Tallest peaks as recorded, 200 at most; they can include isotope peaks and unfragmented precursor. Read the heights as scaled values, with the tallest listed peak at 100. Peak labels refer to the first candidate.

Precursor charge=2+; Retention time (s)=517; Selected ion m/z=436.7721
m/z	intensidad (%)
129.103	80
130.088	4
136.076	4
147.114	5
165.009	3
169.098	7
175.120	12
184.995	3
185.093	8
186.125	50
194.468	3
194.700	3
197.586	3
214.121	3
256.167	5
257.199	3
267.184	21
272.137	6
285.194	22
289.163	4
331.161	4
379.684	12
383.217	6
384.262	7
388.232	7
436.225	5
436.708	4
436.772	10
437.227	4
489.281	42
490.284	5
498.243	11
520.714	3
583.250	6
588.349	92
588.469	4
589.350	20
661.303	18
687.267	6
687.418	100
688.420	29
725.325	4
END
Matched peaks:
169.098: b2-NH3
175.120: y1
186.125: b2
214.121: internal VN
257.199: a3
267.184: b3-H2O
272.137: y2-NH3
285.194: b3
289.163: y2
384.262: b4
388.232: y3
436.772: precursor^2
489.281: y4
490.284: y4 iso1
588.349: y5
589.350: y5 iso1
687.418: y6
688.420: y6 iso1
Interpretation: GKVVTVNR
Confidence in the match: high, 99%
Modifications: none; Monoisotopic mass: 871.5240 Da; Mass error: +6.5 ppm; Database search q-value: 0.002; Protein: SsrA-binding protein (smpB, A0A1M6C5Y5); Position in protein: 3-10; Peptide ends: one end was not made by the enzyme; Order taken from the database: G1-K2

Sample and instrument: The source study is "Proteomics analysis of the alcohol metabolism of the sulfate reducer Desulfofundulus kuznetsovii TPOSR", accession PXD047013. The sample originates from Desulfofundulus sp. TPOSR. The digest was prepared with trypsin. The fragmentation method was HCD, and the measurements were made on Orbitrap Exploris 480.